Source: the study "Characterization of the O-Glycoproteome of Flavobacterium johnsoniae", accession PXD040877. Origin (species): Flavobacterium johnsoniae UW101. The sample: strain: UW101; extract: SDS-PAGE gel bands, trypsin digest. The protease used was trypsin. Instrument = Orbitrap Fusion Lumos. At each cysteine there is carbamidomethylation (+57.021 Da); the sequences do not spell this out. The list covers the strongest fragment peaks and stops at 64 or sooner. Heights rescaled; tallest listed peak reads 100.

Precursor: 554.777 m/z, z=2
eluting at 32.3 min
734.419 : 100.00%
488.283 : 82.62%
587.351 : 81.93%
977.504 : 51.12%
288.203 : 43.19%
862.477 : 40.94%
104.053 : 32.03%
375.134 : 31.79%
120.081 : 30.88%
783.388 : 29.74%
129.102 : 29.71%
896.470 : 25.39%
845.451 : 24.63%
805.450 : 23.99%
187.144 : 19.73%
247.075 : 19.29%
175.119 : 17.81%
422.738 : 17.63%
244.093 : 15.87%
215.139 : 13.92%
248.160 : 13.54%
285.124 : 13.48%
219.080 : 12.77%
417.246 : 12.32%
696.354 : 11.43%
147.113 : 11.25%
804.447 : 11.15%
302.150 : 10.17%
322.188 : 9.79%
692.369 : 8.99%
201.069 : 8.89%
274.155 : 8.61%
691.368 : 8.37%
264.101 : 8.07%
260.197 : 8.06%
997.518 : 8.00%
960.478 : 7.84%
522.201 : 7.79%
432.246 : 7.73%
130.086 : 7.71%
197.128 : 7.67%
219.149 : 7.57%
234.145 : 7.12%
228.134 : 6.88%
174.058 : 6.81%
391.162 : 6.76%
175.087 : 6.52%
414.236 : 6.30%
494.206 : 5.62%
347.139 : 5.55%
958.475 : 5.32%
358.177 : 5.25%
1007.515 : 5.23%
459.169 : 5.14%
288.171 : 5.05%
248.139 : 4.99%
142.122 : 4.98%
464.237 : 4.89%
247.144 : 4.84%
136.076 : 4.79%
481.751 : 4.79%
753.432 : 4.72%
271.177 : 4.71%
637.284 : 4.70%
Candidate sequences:
#1 MDQFVAEIR: 99%
Chemical formula: C48H77N13O15S
Monoisotopic mass: 1107.5383 Da
Backbone bonds with an ion: 8 of 8
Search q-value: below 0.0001
Protein: Phage Tail Collar domain protein (Fjoh_2684, A5FGG7)
Position in protein: 1-9
Taxon: Flavobacterium johnsoniae
Marked peaks:
734.419 → y6
488.283 → y4
587.351 → y5
977.504 → y8
288.203 → y2
862.477 → y7
104.053 → Imm-M
375.134 → b3
120.081 → Imm-F
845.451 → y7-NH3
247.075 → b2
175.119 → y1
422.738 → y7-H2O^2
244.093 → int. DQ
219.080 → a2
417.246 → y3
960.478 → y8-NH3
522.201 → b4
219.149 → int. FV-CO
391.162 → int. DQF
494.206 → a4
347.139 → a3
247.144 → int. FV
271.177 → y2-NH3